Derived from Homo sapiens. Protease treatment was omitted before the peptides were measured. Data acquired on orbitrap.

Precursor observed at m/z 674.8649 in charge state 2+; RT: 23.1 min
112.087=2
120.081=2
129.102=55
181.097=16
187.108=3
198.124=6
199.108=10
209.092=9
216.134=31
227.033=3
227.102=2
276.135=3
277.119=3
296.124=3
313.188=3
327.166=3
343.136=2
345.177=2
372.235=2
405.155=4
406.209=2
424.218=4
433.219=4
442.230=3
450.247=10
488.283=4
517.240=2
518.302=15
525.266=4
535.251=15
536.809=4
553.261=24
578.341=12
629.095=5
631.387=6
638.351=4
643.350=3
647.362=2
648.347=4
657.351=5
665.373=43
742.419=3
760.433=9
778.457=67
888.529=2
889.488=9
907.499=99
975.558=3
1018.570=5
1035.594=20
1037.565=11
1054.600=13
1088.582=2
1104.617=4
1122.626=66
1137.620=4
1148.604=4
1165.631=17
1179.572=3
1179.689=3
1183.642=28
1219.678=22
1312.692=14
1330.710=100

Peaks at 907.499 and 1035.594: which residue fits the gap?
The difference is 128.095, which corresponds to lysine (K), residue mass 128.095.

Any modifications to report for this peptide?
No modifications to list.

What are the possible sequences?
1. EPSKELSKRQF (prob. 99%)

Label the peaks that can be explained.
112.09 R-NH3 immonium
120.08 F immonium
198.12 SK-H2O internal
199.11 a2
209.09 b2-H2O
216.13 SK internal
227.10 b2
276.14 y2-H2O
277.12 y2-NH3
296.12 b3-H2O
313.19 PSK internal
327.17 SKE-H2O internal
345.18 SKE internal
372.24 SKR internal
424.22 b4-H2O
433.22 y3-NH3
442.23 b4
450.25 y3
518.30 y8^2+
553.26 b5-H2O
578.34 y4
647.36 y5-H2O
648.35 y5-NH3
665.37 y5
778.46 y6
889.49 y7-H2O
907.50 y7
1018.57 y8-NH3
1035.59 y8
1037.57 b9-H2O
1104.62 y9-H2O
1122.63 y9
1165.63 b10-H2O
1183.64 b10
1219.68 y10

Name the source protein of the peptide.
Cell cycle progression protein 1 (CCPG1, Q9ULG6), residues 201 to 211.